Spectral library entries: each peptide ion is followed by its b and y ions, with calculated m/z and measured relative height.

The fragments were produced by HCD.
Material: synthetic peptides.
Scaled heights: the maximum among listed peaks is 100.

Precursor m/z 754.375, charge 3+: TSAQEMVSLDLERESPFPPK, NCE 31
• 147.113:16 = y1
• 189.087:22 = b2
• 244.166:23 = y2
• 341.218:100 = y3
• 600.325:6 = y10^2
• 657.838:5 = y11^2
• 714.380:6 = y12^2
• 757.896:56 = y13^2
• 807.430:51 = y14^2
• 872.951:38 = y15^2
• 937.472:74 = y16^2
• 947.450:5 = b9
• 1001.501:28 = y17^2
• 1037.020:34 = y18^2
• 1080.536:7 = y19^2

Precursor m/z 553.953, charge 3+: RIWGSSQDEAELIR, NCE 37
• 175.119:62 = y1
• 270.192:23 = b2
• 288.203:27 = y2
• 401.287:44 = y3
• 456.272:28 = b3
• 513.293:39 = b4
• 530.330:72 = y4
• 600.325:58 = b5
• 601.367:100 = y5
• 687.357:37 = b6
• 730.409:40 = y6
• 815.416:21 = b7
• 845.436:71 = y7
• 930.443:44 = b8
• 1059.485:6 = b9
• 1060.527:4 = y9

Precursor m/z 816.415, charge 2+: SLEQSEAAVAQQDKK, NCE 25
• 147.113:11 = y1
• 201.123:19 = b2
• 275.208:39 = y2
• 330.166:17 = b3
• 390.235:9 = y3
• 458.225:19 = b4
• 518.293:17 = y4
• 545.257:18 = b5
• 587.807:7 = y11^2
• 646.352:24 = y5
• 651.836:52 = y12^2
• 674.299:12 = b6
• 716.357:100 = y13^2
• 717.389:83 = y6
• 745.336:16 = b7
• 772.899:11 = y14^2
• 887.495:56 = y8
• 915.442:31 = b9
• 958.532:65 = y9
• 986.479:12 = b10
• 1087.574:35 = y10
• 1114.537:3 = b11
• 1174.606:51 = y11
• 1242.596:3 = b12
• 1302.665:12 = y12
• 1357.623:13 = b13
• 1431.707:7 = y13

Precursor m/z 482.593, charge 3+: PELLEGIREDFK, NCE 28
• 147.113:19 = y1
• 227.103:45 = b2
• 294.181:90 = y2
• 340.187:16 = b3
• 432.732:5 = y7^2
• 453.271:3 = b4
• 497.254:7 = y8^2
• 553.796:20 = y9^2
• 576.798:100 = b10^2
• 582.313:4 = b5
• 610.338:58 = y10^2
• 650.333:3 = b11^2
• 674.859:56 = y11^2
• 993.500:4 = y8

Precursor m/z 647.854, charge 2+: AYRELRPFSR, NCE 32
• 175.119:100 = y1
• 262.151:21 = y2
• 391.209:30 = b3
• 506.272:59 = y4
• 517.283:26 = b8^2
• 520.251:30 = b4
• 560.799:48 = b9^2
• 633.336:48 = b5
• 775.457:17 = y6
• 789.437:35 = b6
• 904.500:25 = y7
• 1120.590:22 = b9

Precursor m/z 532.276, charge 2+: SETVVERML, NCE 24
• 132.102:4 = y1
• 217.082:47 = b2
• 263.142:5 = y2
• 318.130:27 = b3
• 324.181:1 = y5^2
• 373.715:1 = y6^2
• 401.209:8 = b7^2
• 417.198:12 = b4
• 419.243:9 = y3
• 424.239:15 = y7^2
• 466.729:2 = b8^2
• 488.760:1 = y8^2
• 516.266:7 = b5
• 548.286:39 = y4
• 645.309:1 = b6
• 647.354:100 = y5
• 746.423:42 = y6
• 801.410:9 = b7
• 847.471:71 = y7
• 932.451:6 = b8

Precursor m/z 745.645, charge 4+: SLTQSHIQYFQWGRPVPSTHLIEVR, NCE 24
• 175.119:19 = y1
• 201.123:42 = b2
• 274.187:75 = y2
• 383.732:35 = y6^2
• 516.314:82 = y4
• 526.298:13 = y9^2
• 529.767:21 = b9^2
• 592.329:20 = y15^3
• 629.398:63 = y5
• 641.351:21 = y16^3
• 654.321:20 = b6
• 738.392:32 = y18^3
• 767.405:28 = b7
• 776.087:15 = y19^3
• 784.394:53 = b20^3
• 821.773:45 = y20^3
• 822.089:100 = b21^3
• 823.960:21 = y14^2
• 850.784:40 = y21^3
• 893.470:24 = y22^3
• 895.463:32 = b8
• 902.798:40 = b23^3
• 927.152:87 = y23^3
• 954.537:31 = y8
• 964.992:25 = b16^2
• 1107.558:47 = b19^2

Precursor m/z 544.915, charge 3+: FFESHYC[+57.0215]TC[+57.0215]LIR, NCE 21
• 175.119:4 = y1
• 288.203:1 = y2
• 295.144:17 = b2
• 401.287:1 = y3
• 424.187:1 = b3
• 486.189:1 = b7^2
• 493.233:2 = y7^2
• 561.318:4 = y4
• 561.763:6 = y8^2
• 605.279:19 = y9^2
• 648.278:2 = b5
• 662.365:6 = y5
• 669.800:100 = y10^2
• 743.334:53 = y11^2
• 822.396:2 = y6
• 985.459:2 = y7

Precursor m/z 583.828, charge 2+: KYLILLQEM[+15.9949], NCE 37
• 166.053:100 = y1
• 292.166:10 = b2
• 295.096:31 = y2
• 405.250:32 = b3
• 423.154:14 = y3
• 501.305:4 = b8^2
• 518.334:51 = b4
• 536.238:9 = y4
• 631.418:45 = b5
• 649.323:3 = y5
• 744.502:16 = b6
• 872.560:5 = b7
• 1001.603:2 = b8

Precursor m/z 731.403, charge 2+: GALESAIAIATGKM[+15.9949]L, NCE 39
• 129.066:20 = b2
• 132.102:4 = y1
• 242.150:100 = b3
• 279.137:99 = y2
• 371.193:21 = b4
• 407.232:49 = y3
• 458.225:7 = b5
• 464.254:57 = y4
• 529.262:29 = b6
• 565.301:51 = y5
• 636.339:42 = y6
• 642.346:5 = b7
• 713.383:7 = b8
• 749.423:14 = y7
• 820.460:16 = y8
• 826.467:1 = b9
• 933.544:6 = y9
• 1004.581:4 = y10
• 1091.613:5 = y11
• 1220.656:2 = y12